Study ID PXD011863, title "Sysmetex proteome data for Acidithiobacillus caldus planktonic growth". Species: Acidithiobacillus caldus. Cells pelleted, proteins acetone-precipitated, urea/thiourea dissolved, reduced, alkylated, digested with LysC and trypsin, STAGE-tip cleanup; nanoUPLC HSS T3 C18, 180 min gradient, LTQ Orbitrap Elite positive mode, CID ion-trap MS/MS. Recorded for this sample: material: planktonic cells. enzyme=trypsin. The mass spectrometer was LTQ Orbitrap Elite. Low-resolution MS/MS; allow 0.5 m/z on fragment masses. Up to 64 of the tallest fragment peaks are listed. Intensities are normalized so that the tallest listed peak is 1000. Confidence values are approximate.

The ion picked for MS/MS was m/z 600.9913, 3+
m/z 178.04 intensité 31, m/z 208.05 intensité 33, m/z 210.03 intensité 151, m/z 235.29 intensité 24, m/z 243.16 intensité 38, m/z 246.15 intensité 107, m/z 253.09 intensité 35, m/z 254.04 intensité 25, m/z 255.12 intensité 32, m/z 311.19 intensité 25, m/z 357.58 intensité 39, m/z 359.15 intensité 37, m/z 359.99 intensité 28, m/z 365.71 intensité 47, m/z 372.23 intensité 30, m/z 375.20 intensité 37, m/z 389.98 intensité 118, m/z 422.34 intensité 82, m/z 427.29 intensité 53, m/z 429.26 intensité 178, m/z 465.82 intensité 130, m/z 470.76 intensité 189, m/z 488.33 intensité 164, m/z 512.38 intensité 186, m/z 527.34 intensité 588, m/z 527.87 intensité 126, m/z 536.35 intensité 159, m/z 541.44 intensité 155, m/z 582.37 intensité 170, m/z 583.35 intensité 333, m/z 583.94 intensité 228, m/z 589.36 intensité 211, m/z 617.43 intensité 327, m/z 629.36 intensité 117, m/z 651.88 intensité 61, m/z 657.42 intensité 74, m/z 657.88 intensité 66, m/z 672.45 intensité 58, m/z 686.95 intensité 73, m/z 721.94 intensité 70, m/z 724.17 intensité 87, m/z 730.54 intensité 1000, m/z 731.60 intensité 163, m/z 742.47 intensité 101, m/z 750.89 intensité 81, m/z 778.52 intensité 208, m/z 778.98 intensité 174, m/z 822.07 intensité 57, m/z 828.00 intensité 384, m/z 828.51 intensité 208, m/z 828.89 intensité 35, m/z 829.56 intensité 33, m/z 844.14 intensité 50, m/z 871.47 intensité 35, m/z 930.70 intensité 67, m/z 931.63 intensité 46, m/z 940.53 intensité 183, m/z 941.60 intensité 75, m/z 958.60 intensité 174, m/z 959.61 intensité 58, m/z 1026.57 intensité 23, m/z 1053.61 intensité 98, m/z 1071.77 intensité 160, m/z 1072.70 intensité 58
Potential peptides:
  ASAAQAELESLIEEIVK (99%)
Molecular formula: C78H133N19O29; Calculated mass: 1799.9517 Da; Share of listed intensity explained: 64%; Backbone bonds with an ion: 13 of 16; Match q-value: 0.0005; Source protein: Chromosome partitioning protein ParA (BAE27_01525, A0A1E7YVE2); Organism: Acidithiobacillus caldus
What each peak is:
* 246.15 = y2+
* 488.33 = y4+
* 617.43 = y5+
* 730.54 = y6+
* 422.34 = y7++
* 930.70 = y8+
* 465.82 = y8++
* 686.95 = y12++
* 750.89 = y13++
* 822.07 = y15++
* 429.26 = b5+
* 629.36 = b7+
* 742.47 = b8+
* 871.47 = b9+
* 958.60 = b10+
* 536.35 = b11++
* 657.42 = b13++
* 721.94 = b14++
* 778.52 = b15++
* 828.00 = b16++
* 427.29 = b9-H2O++
* 940.53 = b10-H2O+
* 470.76 = b10-H2O++
* 1053.61 = b11-H2O+
* 527.34 = b11-H2O++
* 583.94 = b12-H2O++
* 731.60 = y6+ M+1
* 931.63 = y8+ M+1
* 941.60 = b10-H2O+ M+1
* 959.61 = b10+ M+1